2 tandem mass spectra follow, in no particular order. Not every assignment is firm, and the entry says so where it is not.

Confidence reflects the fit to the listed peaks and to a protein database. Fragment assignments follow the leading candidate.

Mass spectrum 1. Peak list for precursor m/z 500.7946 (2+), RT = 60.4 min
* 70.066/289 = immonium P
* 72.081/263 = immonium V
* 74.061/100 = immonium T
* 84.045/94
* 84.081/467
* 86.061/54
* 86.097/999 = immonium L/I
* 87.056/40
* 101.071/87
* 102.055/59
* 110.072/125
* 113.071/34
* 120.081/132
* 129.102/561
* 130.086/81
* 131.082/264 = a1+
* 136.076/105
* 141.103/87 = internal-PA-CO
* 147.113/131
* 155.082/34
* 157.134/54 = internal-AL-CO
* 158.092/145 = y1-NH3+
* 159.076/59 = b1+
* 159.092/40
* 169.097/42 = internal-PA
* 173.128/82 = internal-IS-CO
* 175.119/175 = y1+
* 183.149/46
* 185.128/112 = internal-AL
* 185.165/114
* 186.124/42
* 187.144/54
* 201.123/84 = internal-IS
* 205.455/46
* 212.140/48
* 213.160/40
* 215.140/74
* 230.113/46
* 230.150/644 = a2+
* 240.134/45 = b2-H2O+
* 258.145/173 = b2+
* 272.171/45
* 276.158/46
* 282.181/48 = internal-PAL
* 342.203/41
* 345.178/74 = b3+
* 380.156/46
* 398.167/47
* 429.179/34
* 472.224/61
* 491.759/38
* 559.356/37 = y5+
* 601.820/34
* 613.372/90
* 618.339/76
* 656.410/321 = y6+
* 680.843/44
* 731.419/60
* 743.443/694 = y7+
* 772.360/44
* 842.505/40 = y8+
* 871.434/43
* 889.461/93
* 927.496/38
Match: (cam)-TVSPALISR
How sure: more likely than not

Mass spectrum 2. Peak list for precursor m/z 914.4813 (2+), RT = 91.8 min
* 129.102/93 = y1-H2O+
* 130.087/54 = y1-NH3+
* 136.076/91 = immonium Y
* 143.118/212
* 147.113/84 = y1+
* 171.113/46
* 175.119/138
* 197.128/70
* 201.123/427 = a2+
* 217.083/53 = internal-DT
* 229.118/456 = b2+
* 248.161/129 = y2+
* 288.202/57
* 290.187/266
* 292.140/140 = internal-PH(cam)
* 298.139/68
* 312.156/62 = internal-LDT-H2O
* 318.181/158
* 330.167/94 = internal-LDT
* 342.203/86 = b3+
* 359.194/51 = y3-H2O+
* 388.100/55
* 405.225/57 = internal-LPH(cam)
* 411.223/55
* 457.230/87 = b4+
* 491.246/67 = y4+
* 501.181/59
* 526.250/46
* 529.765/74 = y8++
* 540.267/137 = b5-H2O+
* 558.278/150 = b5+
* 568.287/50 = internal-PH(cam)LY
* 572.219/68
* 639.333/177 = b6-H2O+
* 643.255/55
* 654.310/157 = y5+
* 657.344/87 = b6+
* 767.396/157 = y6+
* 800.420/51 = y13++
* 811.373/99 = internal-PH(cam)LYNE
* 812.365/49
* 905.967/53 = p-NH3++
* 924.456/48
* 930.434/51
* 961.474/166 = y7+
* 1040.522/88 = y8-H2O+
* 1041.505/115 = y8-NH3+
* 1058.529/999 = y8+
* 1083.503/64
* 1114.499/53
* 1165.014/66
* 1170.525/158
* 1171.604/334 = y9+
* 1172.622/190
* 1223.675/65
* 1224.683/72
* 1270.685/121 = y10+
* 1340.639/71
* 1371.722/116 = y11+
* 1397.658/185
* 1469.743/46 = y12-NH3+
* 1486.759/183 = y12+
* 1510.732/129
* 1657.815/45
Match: DLLDTVLPH(cam)LYNETK
How sure: highly likely

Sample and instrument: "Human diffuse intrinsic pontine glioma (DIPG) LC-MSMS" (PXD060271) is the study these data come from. Biological source: Homo sapiens. Proteins were digested with trypsin. Instrument = Q Exactive HF; fragmentation = HCD.